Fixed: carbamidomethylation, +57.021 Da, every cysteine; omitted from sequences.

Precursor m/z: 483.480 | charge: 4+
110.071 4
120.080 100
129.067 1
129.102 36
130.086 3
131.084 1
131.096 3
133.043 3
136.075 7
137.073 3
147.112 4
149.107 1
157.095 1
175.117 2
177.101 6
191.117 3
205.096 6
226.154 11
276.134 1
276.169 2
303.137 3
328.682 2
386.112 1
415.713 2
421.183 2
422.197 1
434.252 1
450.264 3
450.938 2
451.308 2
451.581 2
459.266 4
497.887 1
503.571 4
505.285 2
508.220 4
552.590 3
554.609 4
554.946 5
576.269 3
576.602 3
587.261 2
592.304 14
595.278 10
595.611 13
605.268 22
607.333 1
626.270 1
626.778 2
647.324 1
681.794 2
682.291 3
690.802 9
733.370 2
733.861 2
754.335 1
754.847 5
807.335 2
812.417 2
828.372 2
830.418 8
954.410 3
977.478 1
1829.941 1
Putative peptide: FGAFKENCFPKPSGGCK (0.99)
PTMs: only the fixed ones
Explained intensity: 78%
Backbone bonds with an ion: 13 of 16
Order taken from the database: N7-C8, G14-C16
Ions assigned: 120.080: Imm-F | 129.102: y(1)-H2O | 605.268: y(6) | 595.611: y(16)^3+ isotope | 226.154: int PK | 595.278: y(16)^3+ | 690.802: y(12)^2+ | 830.418: y(8) | 205.096: b(2) | 177.101: a(2) | 754.847: y(13)^2+ | 147.112: y(1) | 508.220: y(5) | 503.571: y(13)^3+ | 682.291: y(12)-NH3^2+ | 303.137: y(6)^2+ | 954.410: b(8) | 552.590: y(14)^3+ | 576.602: y(15)^3+ isotope | 130.086: y(1)-NH3 | 133.043: Imm-C(cam) | 576.269: y(15)^3+ | 276.169: int FK | 421.183: y(4) | 681.794: y(12)-H2O^2+ | 828.372: y(14)^2+ | 733.370: y(7) | 415.713: y(8)^2+ | 812.417: y(8)-H2O | 587.261: y(6)-H2O | 626.270: y(11)^2+ | 977.478: y(9) | 276.134: b(3)

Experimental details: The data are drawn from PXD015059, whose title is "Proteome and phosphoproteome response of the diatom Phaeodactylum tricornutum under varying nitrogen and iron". Sample details: organism: Phaeodactylum tricornutum; material: cells. Digestion protease: trypsin. The peptides were measured on LTQ Orbitrap Velos.